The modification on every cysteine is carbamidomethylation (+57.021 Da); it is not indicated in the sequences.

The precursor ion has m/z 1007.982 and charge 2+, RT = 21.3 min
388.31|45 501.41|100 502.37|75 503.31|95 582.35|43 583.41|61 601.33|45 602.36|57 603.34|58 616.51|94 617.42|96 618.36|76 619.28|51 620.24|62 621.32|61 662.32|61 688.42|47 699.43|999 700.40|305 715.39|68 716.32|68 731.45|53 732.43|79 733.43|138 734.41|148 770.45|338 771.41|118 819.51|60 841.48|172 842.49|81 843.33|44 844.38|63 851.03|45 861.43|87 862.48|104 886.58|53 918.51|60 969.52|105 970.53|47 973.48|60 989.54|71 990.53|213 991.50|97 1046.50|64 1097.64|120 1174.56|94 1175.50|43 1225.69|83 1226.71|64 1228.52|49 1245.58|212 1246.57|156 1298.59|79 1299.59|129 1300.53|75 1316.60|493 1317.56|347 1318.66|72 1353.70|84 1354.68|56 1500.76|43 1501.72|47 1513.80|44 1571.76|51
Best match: DQAEAFQQQQAAPVEGAAR
Probability correct: 99%
PTMs: none | Molecular formula: C84H131N27O31 | Theoretical neutral mass: 2013.9504 Da | Taxon: Equus caballus | Neutral mass: 2013.949 Da
Matched peaks: 503.31 [y5], 602.36 [y6], 662.32 [b6], 699.43 [y7], 700.40 [y7 M+1], 770.45 [y8], 771.41 [y8 M+1], 841.48 [y9], 842.49 [y9 M+1], 851.03 [y16^2], 886.58 [y17^2], 918.51 [b8], 969.52 [y10], 970.53 [y10 M+1], 1046.50 [b9], 1097.64 [y11], 1174.56 [b10], 1175.50 [b10 M+1], 1225.69 [y12], 1226.71 [y12 M+1], 1228.52 [b11-NH3], 1245.58 [b11], 1246.57 [b11 M+1], 1298.59 [b12-H2O], 1299.59 [b12-NH3], 1300.53 [b12-NH3 M+1], 1316.60 [b12], 1317.56 [b12 M+1], 1353.70 [y13], 1354.68 [y13 M+1], 1500.76 [y14], 1501.72 [y14 M+1], 1571.76 [y15]

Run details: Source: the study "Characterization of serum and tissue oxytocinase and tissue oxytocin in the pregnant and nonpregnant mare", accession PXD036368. The sample analysed here came from Equus caballus. The study characterizes oxytocinase (LNPEP) and oxytocin (OXT) in mares across reproductive states and tissues. For LC-MS/MS, SDS-PAGE gel bands at the expected molecular weights of LNPEP (about 115-150 kDa) and OXT (about 10-17 kDa) were excised from equine tissue extracts to confirm protein identity. Proteins were cut into peptides with trypsin. Measured on Orbitrap Fusion. The fragment scans are low resolution (about ±0.5 m/z).